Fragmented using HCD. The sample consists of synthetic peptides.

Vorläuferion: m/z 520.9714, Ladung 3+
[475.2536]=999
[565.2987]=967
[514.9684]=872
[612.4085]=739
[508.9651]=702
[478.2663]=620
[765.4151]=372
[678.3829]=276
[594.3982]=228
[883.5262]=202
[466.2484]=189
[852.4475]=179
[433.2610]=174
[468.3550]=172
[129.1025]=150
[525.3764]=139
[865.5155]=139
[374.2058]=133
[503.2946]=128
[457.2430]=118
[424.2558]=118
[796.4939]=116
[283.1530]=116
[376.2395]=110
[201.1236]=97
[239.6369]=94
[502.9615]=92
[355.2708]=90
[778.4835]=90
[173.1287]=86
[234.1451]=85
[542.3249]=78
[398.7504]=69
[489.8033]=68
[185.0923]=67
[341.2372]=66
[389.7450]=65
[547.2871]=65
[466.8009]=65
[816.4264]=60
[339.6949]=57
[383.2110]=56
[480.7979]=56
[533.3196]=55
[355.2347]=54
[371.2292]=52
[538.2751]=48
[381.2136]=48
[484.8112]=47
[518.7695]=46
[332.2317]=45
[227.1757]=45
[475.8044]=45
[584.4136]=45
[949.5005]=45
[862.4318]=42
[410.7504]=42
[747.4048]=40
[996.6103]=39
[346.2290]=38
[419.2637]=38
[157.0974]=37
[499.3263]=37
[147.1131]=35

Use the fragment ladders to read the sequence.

The precursor sits at m/z 520.9714 with charge 3+, so the neutral mass is 1559.892 Da.

y ions in order from the C-terminus, measured from water plus a proton (19.018):
y1 147.1131: +128.0953 = K
y2 234.1451: +87.0320 = S
y3 381.2136: +147.0685 = F
y4 478.2663: +97.0527 = P
y5 565.2987: +87.0324 = S
y6 678.3829: +113.0842 = L/I
y7 765.4151: +87.0322 = S
y8 852.4475: +87.0324 = S
y9 949.5005: +97.0530 = P
Taking the last y ion from MH+ leaves 611.40 = residues not identified by this step

The b series goes from the N-terminus, and its starting value is a proton (1.007):
b ion 355.2708: +354.2635 = residues not identified by this step
b ion 468.3550: +113.0842 = L/I
b ion 525.3764: +57.0214 = G
b ion 612.4085: +87.0321 = S
b ion 796.4939: +184.0854 = a gap that could be P + S
b ion 883.5262: +87.0323 = S
b ion 996.6103: +113.0841 = L/I

Together the steps give <354.2635>LGSPSSLSPFSK, with each open stretch written as its mass. I and L are not distinguished.

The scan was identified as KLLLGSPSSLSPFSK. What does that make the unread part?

354.2635 Da is KLL, whose residues add up to 354.263.
Total: 1559.892 Da calculated, 1559.892 Da from the precursor.

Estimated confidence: confident, 99%
Fragment matches: y1-H2O = 129.10, y1 = 147.11, int SP-CO = 157.10, int SL-CO = 173.13, int SP = 185.09, int SL = 201.12, int LL = 227.18, y2 = 234.15, y4 2+ = 239.64, y5 2+ = 283.15, y6 2+ = 339.69, b7-H2O 2+ = 346.23, b7 2+ = 355.23, b3 = 355.27, int LLGS = 371.23, y7-H2O 2+ = 374.21, y3 = 381.21, y7 2+ = 383.21, b8-H2O 2+ = 389.75, b8 2+ = 398.75, b9-H2O 2+ = 433.26, y9-H2O 2+ = 466.25, b4 = 468.36, y9 2+ = 475.25, y4 = 478.27, b10-H2O 2+ = 489.80, prec-H2O 3+ = 514.97, y10 2+ = 518.77, b5 = 525.38, b11-H2O 2+ = 533.32, y11-H2O 2+ = 538.28, b11 2+ = 542.32, y5 = 565.30, a6 = 584.41, b6-H2O = 594.40, b6 = 612.41, y6 = 678.38, y7-H2O = 747.40, y7 = 765.42, b8-H2O = 778.48, b8 = 796.49, y8 = 852.45, b9-H2O = 865.52, b9 = 883.53, y9 = 949.50, b10 = 996.61